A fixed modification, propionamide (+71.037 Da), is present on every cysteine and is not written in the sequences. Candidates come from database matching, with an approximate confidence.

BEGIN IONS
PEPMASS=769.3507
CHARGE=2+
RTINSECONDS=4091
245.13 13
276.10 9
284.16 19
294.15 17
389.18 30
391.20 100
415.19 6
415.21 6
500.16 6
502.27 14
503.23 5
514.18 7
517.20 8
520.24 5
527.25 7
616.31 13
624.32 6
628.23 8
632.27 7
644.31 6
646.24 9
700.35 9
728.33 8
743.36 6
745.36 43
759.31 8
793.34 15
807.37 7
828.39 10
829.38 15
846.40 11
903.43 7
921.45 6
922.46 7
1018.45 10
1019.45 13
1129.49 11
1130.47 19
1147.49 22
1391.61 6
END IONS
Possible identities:
1. TCLLNETGDEPFQ	firm, 99%
Mods: only the fixed ones | Formula: C65H100N16O25S | Precursor error: +6.6 ppm | Matched intensity: 71% | Bond coverage: 11 of 12 | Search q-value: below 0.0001 | Protein: Glutamine synthetase (GLUL, P15104) | Location: 358-370 | Protein's organism: Homo sapiens | Cleavage: one end was not made by the enzyme
Annotated peaks:
245.13 internal-PF
276.10 b2
294.15 y2
389.18 b3
391.20 y3
502.27 b4
520.24 y4
616.31 b5
728.33 b6-NH3
745.36 b6
793.34 y7
828.39 b7-H2O
829.38 b7-NH3
846.40 b7
903.43 b8
1018.45 b9
1129.49 b10-H2O
1130.47 b10-NH3
1147.49 b10
1391.61 b12

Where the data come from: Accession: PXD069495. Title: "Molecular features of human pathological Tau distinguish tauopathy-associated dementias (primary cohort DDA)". Material from Homo sapiens was analysed. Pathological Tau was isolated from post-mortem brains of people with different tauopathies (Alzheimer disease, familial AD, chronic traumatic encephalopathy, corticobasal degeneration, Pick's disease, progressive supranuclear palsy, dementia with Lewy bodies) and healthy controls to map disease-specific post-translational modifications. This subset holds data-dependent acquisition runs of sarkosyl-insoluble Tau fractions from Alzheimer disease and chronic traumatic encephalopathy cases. Recorded for this sample: material: cerebral cortex; clinical group: Alzheimer disease; extract: sarkosyl-insoluble fraction. Protease used: trypsin. Instrument used: timsTOF Pro.